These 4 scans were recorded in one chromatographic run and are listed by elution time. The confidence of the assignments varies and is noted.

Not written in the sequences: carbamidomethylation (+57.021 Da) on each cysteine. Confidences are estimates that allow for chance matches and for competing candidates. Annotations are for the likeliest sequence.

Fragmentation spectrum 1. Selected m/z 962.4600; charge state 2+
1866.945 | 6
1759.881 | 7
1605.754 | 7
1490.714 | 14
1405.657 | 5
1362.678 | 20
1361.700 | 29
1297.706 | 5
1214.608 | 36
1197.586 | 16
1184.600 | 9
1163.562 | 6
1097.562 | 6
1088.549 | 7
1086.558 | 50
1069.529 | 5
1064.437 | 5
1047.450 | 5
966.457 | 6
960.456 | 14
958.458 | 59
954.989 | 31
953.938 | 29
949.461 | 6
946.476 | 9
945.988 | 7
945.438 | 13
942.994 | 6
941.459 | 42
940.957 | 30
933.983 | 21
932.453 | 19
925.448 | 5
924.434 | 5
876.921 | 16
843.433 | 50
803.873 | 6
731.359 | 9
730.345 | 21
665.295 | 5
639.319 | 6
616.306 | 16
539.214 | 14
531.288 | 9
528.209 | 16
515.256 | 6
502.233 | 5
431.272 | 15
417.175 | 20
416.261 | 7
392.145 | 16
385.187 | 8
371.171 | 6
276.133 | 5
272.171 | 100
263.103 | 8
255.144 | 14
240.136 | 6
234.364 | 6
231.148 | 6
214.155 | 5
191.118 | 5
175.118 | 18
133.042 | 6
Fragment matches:
175.118: y1 +R
272.171: y2 +P
515.256: y4 +NE
616.306: y5 +T
730.345: y6 +N
843.433: y7 +L
958.458: y8 +D
1086.558: y9 +K
1214.608: y10 +Q
1361.700: y11 +F
1490.714: y12 +E
1605.754: y13 +D
876.921: y14^2 +F
966.457: b7
255.144: y2-NH3
1069.529: y9-NH3
1197.586: y10-NH3
417.175: b3-NH3
953.938: parent-NH3^2
263.103: int FD
276.133: int FQ
392.145: int FDE
539.214: int FDEF
Likeliest peptide: (+43.01)-KFDEFQKDLNTNEPR
Probability correct: 0.99
Precursor mass error: -3.5 ppm | Protein's organism: Homo sapiens | Observed mass: 1922.905 Da

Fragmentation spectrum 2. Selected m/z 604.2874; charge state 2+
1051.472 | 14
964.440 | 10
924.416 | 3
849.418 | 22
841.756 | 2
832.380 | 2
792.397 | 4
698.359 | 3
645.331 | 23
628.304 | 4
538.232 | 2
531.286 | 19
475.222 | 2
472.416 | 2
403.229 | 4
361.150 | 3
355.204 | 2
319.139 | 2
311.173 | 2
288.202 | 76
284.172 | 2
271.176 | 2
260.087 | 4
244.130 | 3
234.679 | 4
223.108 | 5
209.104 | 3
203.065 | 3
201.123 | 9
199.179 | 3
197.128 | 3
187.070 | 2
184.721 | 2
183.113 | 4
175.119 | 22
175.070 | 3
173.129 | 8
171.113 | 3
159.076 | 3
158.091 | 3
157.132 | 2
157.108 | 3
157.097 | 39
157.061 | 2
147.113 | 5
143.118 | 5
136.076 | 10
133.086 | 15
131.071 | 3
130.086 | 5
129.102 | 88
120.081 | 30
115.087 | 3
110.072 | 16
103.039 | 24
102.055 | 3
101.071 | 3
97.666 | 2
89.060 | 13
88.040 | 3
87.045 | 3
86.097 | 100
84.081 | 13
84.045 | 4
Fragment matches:
175.119: y1 +R
288.202: y2 +L
403.229: y3 +D
531.286: y5 +GA
645.331: y6 +N
792.397: y7 +F
849.418: y8 +G
964.440: y9 +D
1051.472: y10 +S
157.097: b1 +(+43.01)-L
244.130: b2 +S
157.108: y1-H2O
158.091: y1-NH3
271.176: y2-NH3
628.304: y6-NH3
129.102: a1
159.076: int AD-CO
175.070: int SD-CO
187.070: int AD
203.065: int SD
260.087: int SDG
319.139: int GFN
86.097: imm(L/I)
88.040: imm(D)
120.081: imm(F)
Likeliest peptide: (+43.01)-LSDGFNGADLR
Probability correct: 0.99
Precursor mass error: -2.2 ppm | Protein's organism: Homo sapiens | Observed mass: 1206.560 Da

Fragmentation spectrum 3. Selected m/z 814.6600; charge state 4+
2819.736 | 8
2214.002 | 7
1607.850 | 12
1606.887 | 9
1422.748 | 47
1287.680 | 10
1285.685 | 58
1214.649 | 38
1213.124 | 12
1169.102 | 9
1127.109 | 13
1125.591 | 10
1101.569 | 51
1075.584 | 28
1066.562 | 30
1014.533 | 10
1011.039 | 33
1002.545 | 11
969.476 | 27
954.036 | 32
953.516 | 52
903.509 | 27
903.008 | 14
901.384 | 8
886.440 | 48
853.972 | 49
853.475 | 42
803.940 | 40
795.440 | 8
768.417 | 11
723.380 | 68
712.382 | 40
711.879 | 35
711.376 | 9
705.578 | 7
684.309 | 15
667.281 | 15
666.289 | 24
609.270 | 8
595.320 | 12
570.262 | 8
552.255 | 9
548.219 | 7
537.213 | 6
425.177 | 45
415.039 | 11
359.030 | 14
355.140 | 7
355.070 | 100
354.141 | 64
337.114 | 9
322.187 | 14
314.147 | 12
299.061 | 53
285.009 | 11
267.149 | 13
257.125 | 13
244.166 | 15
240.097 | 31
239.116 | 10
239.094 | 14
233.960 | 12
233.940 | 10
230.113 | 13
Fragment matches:
595.320: y5
723.380: y7 +GA
886.440: y8 +Y
1014.533: y9 +K
1101.569: y10 +S
1214.649: y11 +L
1285.685: y12 +A
1422.748: y13 +H
711.879: y13^2
768.417: y14^2 +L
1606.887: y15 +A
803.940: y15^2
853.475: y16^2 +V
903.008: y17^2 +V
953.516: y18^2 +T
1011.039: y19^2 +D
1125.591: y21^2 +TQ
1169.102: y22^2 +S
257.125: b2 +QQ
570.262: b5 +NAQ
684.309: b7 +GG
1002.545: y19-NH3^2
1066.562: y20-NH3^2
239.116: b2-H2O
240.097: b2-NH3
354.141: b3-NH3
425.177: b4-NH3
552.255: b5-H2O
609.270: b6-H2O
666.289: b7-H2O
667.281: b7-NH3
901.384: b9-NH3
230.113: int TQ
314.147: int QNA
322.187: int ALH
712.382: y13^2 isotope
853.972: y16^2 isotope
903.509: y17^2 isotope
Likeliest peptide: QQNAQGGFSSTQDTVVALHALSKYGAATFTR with an M+1 precursor
Probability correct: 0.80
Close rivals: QQNAQGGFSSTQ(+0.98)DTVVALHALSKYGAATFTR - 0.10
Protein's organism: Homo sapiens | Observed mass: 3254.611 Da (M+1 peak)

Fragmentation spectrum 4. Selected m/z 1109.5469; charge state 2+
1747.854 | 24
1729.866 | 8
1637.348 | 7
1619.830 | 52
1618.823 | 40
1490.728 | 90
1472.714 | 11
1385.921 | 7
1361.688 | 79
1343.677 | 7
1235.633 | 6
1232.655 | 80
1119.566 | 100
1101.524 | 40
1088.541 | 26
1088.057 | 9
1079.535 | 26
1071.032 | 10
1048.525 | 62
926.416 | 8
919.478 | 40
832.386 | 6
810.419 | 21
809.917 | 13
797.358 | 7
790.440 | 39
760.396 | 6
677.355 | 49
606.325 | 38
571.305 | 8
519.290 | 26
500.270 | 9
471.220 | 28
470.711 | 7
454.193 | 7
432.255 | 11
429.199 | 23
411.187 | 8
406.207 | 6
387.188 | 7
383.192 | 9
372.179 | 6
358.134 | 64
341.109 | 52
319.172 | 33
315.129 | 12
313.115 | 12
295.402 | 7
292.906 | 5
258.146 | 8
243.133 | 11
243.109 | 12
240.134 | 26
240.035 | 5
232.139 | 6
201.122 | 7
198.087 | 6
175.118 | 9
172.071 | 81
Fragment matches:
175.118: y1 +R
232.139: y2 +G
319.172: y3 +S
432.255: y4 +L
519.290: y5 +S
606.325: y6 +S
677.355: y7 +A
790.440: y8 +L
919.478: y9 +E
1048.525: y10 +E
1119.566: y11 +A
1232.655: y12 +L
1361.688: y13 +E
1490.728: y14 +E
1618.823: y15 +K
809.917: y15^2
1747.854: y16 +E
172.071: b1 +(+43.01)-Q
243.109: b2 +A
358.134: b3 +D
471.220: b4 +L
1343.677: y13-H2O
1472.714: y14-H2O
1729.866: y16-H2O
341.109: b3-NH3
454.193: b4-NH3
201.122: int SL
240.134: int EK-H2O
243.133: int LE
258.146: int EK
387.188: int EKE
429.199: int ADLE
500.270: int LEKE
810.419: y15^2 isotope
1619.830: y15 isotope
Likeliest peptide: (+43.01)-QADLEKEELAEELASSLSGR
Probability correct: 0.99
Precursor mass error: +1.4 ppm | Protein's organism: Homo sapiens | Observed mass: 2217.079 Da

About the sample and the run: The sample was sourced from Homo sapiens. The digestion used trypsin. Fragmentation = HCD.